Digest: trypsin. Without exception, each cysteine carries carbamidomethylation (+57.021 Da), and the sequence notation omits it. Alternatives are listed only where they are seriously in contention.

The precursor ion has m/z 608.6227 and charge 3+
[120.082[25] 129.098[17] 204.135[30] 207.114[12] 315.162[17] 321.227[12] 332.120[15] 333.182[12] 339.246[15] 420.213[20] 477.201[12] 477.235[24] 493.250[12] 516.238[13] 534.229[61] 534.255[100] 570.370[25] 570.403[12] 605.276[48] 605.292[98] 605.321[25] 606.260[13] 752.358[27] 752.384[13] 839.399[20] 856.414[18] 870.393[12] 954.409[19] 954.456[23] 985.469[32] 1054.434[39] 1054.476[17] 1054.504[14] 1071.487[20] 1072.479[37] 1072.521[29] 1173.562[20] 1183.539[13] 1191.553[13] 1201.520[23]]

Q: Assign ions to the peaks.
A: imm(F) (120.08) | y2 (204.14) | y3-H2O (315.16) | b3-H2O (321.23) | y3 (333.18) | b3 (339.25) | y4 (420.21) | y5 (477.24) | b10(2+) (493.25) | y6-H2O (516.24) | y6 (534.26) | y7 (605.29) | y8 (752.36) | y9 (839.40) | y10 (954.41) | b10 (985.47) | b11-H2O (1054.48) | b11 (1072.48) | b12-H2O (1201.52)

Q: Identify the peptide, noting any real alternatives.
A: KPLGSGNTDDSFAGGSEGK, firm

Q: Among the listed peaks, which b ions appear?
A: b3, b10 and b11.